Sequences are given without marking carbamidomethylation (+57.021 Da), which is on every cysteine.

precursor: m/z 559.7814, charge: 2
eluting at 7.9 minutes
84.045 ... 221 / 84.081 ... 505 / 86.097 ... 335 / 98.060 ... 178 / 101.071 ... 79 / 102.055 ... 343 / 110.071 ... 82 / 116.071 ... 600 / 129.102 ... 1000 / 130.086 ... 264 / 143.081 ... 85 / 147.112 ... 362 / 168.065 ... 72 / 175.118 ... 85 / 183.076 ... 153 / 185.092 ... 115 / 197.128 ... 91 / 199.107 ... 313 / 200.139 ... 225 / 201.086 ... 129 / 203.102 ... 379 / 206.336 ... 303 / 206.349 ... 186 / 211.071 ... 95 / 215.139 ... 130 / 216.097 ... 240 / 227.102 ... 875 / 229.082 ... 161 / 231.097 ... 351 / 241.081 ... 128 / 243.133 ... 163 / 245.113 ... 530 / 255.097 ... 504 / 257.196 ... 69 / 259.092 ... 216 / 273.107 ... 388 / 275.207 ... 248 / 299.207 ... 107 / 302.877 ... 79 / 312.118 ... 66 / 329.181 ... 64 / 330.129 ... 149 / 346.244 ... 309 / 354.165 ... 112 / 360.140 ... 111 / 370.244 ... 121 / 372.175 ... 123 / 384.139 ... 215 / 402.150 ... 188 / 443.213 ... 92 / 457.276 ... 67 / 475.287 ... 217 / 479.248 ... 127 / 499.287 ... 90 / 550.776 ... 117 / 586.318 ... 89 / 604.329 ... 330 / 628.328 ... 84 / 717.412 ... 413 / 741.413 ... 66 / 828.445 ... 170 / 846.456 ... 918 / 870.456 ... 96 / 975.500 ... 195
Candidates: {"(ac)-TEELEEAKK": "85%"}
Mods: acetylation on the N-terminus; Explained intensity: 73%; Backbone bonds with an ion: 8 of 8; Observed mass: 1117.548 Da; Residues whose order the peaks leave open: none
Ions assigned: {"imm E-H2O": 84.045, "imm K-NH3": 84.081, "imm L/I": 86.097, "imm E": 102.055, "a1": 116.071, "y1-H2O": 129.102, "y1-NH3": 130.086, "y1": 147.112, "internal EA-H2O": 183.076, "internal AK": 200.139, "internal EA": 201.086, "internal EL-CO": 215.139, "internal EE-CO": 231.097, "internal EE-H2O": 241.081, "internal EL": 243.133, "a2": 245.113, "b2-H2O": 255.097, "y2-H2O": 257.196, "internal EE": 259.092, "b2": 273.107, "y2": 275.207, "internal EEA-H2O": 312.118, "internal EAK": 329.181, "internal EEA": 330.129, "y3": 346.244, "internal EEL-H2O": 354.165, "internal EEL": 372.175, "b3-H2O": 384.139, "b3": 402.150, "internal LEEA": 443.213, "y4-H2O": 457.276, "y4": 475.287, "y8-H2O^2": 479.248, "p-H2O^2": 550.776, "y5-H2O": 586.318, "y5": 604.329, "y6": 717.412, "y7-H2O": 828.445, "y7": 846.456, "y8": 975.500}

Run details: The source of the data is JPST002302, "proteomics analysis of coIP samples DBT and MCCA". Organism of origin: Mus musculus. Digestion: trypsin. The instrument was Q Exactive, and the fragmentation method was HCD.